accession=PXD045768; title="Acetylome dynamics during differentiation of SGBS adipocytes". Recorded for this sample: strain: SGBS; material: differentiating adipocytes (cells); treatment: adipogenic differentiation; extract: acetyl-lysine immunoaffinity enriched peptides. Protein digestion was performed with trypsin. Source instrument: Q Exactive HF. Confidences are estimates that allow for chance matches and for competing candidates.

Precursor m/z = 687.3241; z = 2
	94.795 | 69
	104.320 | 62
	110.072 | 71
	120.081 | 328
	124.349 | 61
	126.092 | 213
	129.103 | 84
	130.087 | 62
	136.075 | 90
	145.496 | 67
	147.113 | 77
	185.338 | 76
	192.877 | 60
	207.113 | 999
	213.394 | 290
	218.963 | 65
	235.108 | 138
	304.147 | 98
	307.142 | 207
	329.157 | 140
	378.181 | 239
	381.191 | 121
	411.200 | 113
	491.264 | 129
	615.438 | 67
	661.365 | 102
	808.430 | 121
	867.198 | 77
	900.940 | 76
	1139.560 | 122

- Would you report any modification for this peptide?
  Yes: acetylation on K7 and carbamidomethylation on C10.

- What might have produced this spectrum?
  - SFDSEFK(+42.01)LAC(+57.02)K: almost certain, 99%

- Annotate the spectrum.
  y1 147.113, y2 307.142, y3 378.181, y4 491.264, y5 661.365, y6 808.430, y9 1139.560, b2 235.108, y1-H2O 129.103, y1-NH3 130.087, a2 207.113, imm F 120.081, imm K(ac)-NH3 126.092